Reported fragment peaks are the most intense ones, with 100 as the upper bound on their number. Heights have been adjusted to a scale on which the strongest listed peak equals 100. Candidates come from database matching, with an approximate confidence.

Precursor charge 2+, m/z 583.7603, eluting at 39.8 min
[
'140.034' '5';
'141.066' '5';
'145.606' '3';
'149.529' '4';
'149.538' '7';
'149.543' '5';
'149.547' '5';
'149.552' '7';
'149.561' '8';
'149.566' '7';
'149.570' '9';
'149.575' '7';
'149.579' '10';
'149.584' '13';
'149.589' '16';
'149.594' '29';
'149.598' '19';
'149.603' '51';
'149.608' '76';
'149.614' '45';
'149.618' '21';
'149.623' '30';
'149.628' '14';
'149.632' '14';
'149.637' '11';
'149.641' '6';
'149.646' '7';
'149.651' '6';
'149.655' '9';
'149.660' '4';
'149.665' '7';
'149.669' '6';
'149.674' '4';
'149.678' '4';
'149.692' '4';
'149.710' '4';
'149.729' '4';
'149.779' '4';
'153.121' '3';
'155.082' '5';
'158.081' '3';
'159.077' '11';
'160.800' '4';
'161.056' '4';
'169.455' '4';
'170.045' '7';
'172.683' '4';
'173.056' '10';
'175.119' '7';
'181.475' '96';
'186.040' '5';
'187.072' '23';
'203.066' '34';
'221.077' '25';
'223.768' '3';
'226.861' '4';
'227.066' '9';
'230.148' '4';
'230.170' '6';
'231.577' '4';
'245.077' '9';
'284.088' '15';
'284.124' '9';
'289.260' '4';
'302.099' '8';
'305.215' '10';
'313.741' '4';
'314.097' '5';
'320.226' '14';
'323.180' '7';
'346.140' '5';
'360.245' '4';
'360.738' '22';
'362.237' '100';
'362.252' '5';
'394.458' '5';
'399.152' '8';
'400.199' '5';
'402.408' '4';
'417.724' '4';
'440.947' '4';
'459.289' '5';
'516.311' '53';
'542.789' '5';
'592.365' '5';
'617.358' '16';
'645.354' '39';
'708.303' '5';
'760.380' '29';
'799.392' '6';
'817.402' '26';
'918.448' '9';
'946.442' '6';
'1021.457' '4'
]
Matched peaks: {"203.066": "y2-H2O", "221.077": "y2", "284.088": "GEN[Deamidated]-H2O internal", "284.124": "PGE internal", "302.099": "GEN[Deamidated] internal", "305.215": "whole tag", "362.237": "b1", "399.152": "PGEN[Deamidated] internal", "459.289": "b2", "516.311": "b3", "617.358": "a4", "645.354": "b4", "760.380": "b5", "799.392": "b6-H2O", "817.402": "b6", "918.448": "a7", "946.442": "b7"}
First choice: [TMTpro]-GPGEN[Deamidated]GEDS - 0.99
Modifications: a TMTpro tag on the N-terminus and deamidation on N5; Elemental formula: C40[13C]7H72N10[15N]2O22; Theoretical neutral mass: 1165.5060 Da; Precursor error: +0.1 ppm; Bond coverage: 7 of 8; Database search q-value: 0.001; Measured neutral mass: 1165.506 Da; Residues the ladder does not order: D8-S9

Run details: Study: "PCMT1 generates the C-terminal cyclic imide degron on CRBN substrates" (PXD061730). Species in the dataset: Homo sapiens and Mus musculus. Sample conditions: run type: fraction series; material: hippocampus; tmt channels: wild type and Crbn knockout mice (4 each); fraction: 4. Digestion enzyme: trypsin. The measurements used Orbitrap Eclipse as the mass spectrometer and HCD for fragmentation.